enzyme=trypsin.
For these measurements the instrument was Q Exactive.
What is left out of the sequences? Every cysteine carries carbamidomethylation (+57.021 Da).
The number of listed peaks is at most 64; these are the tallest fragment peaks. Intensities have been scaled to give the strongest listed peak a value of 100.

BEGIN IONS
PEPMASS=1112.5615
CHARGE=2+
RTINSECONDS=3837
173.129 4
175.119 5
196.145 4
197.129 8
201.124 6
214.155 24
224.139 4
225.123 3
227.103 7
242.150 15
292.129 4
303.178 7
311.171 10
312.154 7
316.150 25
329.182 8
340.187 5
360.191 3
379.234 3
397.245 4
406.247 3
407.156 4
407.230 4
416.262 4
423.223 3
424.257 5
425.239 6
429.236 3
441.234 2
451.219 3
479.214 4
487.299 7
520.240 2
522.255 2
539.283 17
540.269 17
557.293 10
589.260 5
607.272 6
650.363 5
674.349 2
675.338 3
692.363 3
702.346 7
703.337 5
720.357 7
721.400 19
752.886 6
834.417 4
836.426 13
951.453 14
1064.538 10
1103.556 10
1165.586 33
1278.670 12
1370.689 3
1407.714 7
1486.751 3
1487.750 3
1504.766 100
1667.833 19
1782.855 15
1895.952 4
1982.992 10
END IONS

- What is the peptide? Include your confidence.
  QISLDYPEITIDDAYAIQR
Posterior probability: 0.99

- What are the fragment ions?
  1504.77 [y13]; 1165.59 [y10]; 316.15 [int. SLD]; 214.16 [a2]; 721.40 [y6]; 1667.83 [y14]; 540.27 [b5-NH3]; 539.28 [b5-H2O]; 242.15 [b2]; 1782.86 [y15]; 951.45 [y8]; 836.43 [y7]; 1278.67 [y11]; 1064.54 [y9]; 311.17 [b3-H2O]; 1103.56 [parent-H2O^2+]; 557.29 [b5]; 329.18 [b3]; 303.18 [y2]; 312.15 [b3-NH3]; 487.30 [y4]; 702.35 [b6-H2O]; 1407.71 [y12]; 720.36 [b6]; 227.10 [int. PE]; 752.89 [y13^2+]; 201.12 [int. IS]; 425.24 [b4-NH3]; 703.34 [b6-NH3]; 340.19 [int. PEI]; 175.12 [y1]; 650.36 [y5]; 424.26 [b4-H2O]; 416.26 [y3]; 834.42 [y14^2+]; 224.14 [b2-H2O]; 1895.95 [y16]; 173.13 [int. IS-CO]; 479.21 [int. SLDY]; 692.36 [a6]; 1487.75 [y13-NH3]; 225.12 [b2-NH3]; 1370.69 [b12-H2O]; 429.24 [int. ISLD]; 441.23 [int. PEIT]